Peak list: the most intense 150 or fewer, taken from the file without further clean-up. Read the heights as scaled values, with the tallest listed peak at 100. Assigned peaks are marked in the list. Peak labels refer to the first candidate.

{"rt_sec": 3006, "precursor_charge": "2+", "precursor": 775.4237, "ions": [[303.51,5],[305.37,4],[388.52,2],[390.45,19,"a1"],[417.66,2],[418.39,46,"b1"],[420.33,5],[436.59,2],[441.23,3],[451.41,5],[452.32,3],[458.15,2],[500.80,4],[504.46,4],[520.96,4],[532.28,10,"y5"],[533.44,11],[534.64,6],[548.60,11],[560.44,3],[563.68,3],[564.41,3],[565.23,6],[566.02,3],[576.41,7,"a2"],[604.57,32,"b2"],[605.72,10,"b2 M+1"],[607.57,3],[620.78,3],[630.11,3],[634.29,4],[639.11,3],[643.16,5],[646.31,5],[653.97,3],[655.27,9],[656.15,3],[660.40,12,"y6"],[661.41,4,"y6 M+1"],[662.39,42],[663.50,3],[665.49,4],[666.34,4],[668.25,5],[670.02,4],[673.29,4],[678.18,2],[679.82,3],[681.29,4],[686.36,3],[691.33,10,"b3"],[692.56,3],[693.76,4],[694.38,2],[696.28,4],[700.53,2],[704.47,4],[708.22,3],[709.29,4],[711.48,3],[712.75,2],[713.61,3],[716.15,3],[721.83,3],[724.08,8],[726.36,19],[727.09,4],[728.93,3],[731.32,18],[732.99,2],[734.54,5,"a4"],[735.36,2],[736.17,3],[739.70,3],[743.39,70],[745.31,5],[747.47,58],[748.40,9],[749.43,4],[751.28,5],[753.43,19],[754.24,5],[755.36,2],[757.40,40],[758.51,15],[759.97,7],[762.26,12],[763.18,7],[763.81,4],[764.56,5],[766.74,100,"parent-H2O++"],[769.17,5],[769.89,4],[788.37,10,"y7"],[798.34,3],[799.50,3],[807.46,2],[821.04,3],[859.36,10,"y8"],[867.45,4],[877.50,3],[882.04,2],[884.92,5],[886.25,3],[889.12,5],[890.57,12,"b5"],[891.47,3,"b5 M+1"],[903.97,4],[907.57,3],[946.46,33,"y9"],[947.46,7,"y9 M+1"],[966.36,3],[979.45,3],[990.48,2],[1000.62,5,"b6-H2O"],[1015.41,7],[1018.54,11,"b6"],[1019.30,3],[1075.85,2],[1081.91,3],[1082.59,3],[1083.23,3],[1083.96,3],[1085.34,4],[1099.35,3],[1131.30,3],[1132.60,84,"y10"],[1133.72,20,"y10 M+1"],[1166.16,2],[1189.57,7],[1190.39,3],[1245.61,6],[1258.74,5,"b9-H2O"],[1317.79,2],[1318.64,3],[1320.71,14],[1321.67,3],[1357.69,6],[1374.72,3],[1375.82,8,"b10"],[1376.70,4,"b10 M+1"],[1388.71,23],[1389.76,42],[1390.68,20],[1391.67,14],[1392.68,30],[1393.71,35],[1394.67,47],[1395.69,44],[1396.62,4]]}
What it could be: {"[TMTpro]-LWSAQQGNSVR": "99%"}
Mods: a TMTpro tag on the N-terminus
Chemical formula: C61[13C]7H109N19[15N]2O20
Theoretical neutral mass: 1548.8333 Da
Error: -0.3 ppm
Matched intensity: 32%
Bonds covered: 7 of 10
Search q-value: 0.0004
Organism: Homo sapiens
Observed mass: 1548.833 Da
Order taken from the database: G7-V10

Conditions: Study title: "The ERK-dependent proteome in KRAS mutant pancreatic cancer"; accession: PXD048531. The sample originates from Homo sapiens. The study maps ERK-dependent protein and phosphosite changes in KRAS mutant pancreatic cancer cell lines treated with the selective ERK1/2 inhibitor SCH772984 or DMSO for 1 and 24 h. Each cell line forms one TMTpro 16-plex set (quadruplicates per condition and time), fractionated by high-pH reversed phase and analysed for global proteome and Fe-NTA/TiO2-enriched phosphoproteome. The digest was prepared with trypsin. Tandem mass spectra were obtained on Orbitrap Fusion Lumos by means of CID fragmentation. Fragment masses are of low resolution, good to about 0.5 m/z.